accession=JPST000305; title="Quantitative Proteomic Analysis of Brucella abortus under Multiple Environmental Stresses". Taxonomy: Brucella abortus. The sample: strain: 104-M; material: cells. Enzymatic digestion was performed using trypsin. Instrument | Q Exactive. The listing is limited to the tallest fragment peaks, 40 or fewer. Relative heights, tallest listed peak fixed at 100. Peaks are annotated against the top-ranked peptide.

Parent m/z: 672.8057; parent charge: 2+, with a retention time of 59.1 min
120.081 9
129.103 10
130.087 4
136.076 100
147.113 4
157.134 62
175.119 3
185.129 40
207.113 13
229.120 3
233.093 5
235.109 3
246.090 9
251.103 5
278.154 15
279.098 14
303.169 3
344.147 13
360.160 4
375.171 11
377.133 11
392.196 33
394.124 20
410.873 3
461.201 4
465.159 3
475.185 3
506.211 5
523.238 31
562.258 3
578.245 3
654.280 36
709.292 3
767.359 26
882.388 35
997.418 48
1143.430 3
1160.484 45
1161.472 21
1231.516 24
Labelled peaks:
129.10 y1-H2O
130.09 y1-NH3
136.08 immonium Y
147.11 y1
157.13 a2
185.13 b2
207.11 internal AY-CO
229.12 internal DL
235.11 internal AY
246.09 internal MN
251.10 internal YD-CO
278.15 y2
279.10 internal YD
344.15 internal DDL
360.16 internal DLM
375.17 y3-NH3
377.13 internal MMN
392.20 y3
394.12 internal YDD
465.16 internal AYDD
475.19 internal DDLM
506.21 y4-NH3
523.24 y4
578.25 b5
654.28 y5
767.36 y6
882.39 y7
997.42 y8
1160.48 y9
1231.52 y10
Top candidate: LAYDDLMMNMK (99%)
Modified residues: none
Monoisotopic mass: 1343.5924 Da
Error: +3.3 ppm
Intensity explained: 92%
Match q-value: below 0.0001
Precursor neutral mass: 1343.597 Da
Residues whose order the peaks leave open: none